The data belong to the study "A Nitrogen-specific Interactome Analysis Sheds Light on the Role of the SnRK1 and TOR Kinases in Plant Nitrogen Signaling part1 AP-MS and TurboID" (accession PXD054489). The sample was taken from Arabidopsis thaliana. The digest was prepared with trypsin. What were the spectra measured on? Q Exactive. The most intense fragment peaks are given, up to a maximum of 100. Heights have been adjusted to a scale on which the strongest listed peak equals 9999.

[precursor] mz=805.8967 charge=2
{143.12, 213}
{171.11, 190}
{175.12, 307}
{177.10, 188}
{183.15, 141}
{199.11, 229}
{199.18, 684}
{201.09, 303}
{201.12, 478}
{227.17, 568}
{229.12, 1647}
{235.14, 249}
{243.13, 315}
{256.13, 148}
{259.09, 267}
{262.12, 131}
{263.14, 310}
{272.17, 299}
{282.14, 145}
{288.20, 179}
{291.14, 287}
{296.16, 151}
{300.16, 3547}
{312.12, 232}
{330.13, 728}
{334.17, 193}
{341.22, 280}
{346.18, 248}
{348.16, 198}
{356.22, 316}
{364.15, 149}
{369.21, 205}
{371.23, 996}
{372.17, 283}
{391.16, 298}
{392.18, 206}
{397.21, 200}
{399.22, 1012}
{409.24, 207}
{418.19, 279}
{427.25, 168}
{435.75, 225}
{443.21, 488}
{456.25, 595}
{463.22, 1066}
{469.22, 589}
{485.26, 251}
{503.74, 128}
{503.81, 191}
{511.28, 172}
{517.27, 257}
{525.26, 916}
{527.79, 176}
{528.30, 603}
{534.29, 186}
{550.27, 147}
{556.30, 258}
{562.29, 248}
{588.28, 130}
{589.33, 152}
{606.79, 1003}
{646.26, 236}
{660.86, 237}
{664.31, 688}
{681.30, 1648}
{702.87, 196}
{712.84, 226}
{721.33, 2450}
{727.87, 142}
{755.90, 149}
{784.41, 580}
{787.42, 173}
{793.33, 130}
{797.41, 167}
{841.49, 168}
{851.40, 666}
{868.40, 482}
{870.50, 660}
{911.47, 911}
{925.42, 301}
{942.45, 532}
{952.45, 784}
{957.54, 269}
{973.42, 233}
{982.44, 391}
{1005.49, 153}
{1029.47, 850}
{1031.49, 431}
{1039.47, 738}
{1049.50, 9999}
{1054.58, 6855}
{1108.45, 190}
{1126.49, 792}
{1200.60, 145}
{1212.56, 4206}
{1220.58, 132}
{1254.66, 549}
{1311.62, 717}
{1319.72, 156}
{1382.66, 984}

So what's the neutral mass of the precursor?
Computed: 1609.779 Da. Method: (m/z − 1.00728) × 2.

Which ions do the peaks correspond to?
143.12 = internal AV-CO | 171.11 = internal AV | 175.12 = y1 | 199.11 = internal PT | 201.09 = internal EA | 201.12 = a2 | 229.12 = b2 | 235.14 = internal VY-CO | 256.13 = internal PTG | 263.14 = internal VY | 282.14 = b3-H2O | 300.16 = b3 | 334.17 = internal AVY | 369.21 = internal PTGI | 371.23 = a4 | 399.22 = b4 | 463.22 = internal EAVY | 469.22 = y3 | 525.26 = y9++ | 534.29 = a5 | 562.29 = b5 | 606.79 = y10++ | 681.30 = y5 | 851.40 = y7 | 952.45 = y8 | 1031.49 = y9-H2O | 1049.50 = y9 | 1212.56 = y10 | 1311.62 = y11 | 1382.66 = y12

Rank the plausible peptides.
VEAVYPTGIPDYMR [99%]